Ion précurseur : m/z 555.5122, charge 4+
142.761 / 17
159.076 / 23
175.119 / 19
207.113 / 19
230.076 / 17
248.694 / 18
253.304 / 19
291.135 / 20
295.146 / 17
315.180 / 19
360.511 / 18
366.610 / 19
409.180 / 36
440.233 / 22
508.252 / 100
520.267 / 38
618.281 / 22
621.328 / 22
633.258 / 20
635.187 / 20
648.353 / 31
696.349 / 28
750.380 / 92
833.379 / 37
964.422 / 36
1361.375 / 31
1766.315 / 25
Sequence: HAAEVLEYAYNDFANAHQR (90%)
Calculated monoisotopic mass: 2218.0192 Da
Precursor error: +0.2 ppm
Bonds covered: 8 of 18
From protein: Pumilio domain-containing protein 12 (puf-12, Q09622)
Position in protein: 362-380
Measured neutral mass: 2218.020 Da
Interpreted peaks:
mz,ion
175.119,y1
440.233,y3
696.349,y6
618.281,y10^2
409.180,b4
508.252,b5
621.328,b6
750.380,b7
230.076,internal ND

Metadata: The analysed material came from Caenorhabditis elegans. The proteins had been digested by trypsin. Run on Q Exactive. These are deconvoluted peaks, so an ion of higher charge, the precursor included, can appear at its 1+ m/z.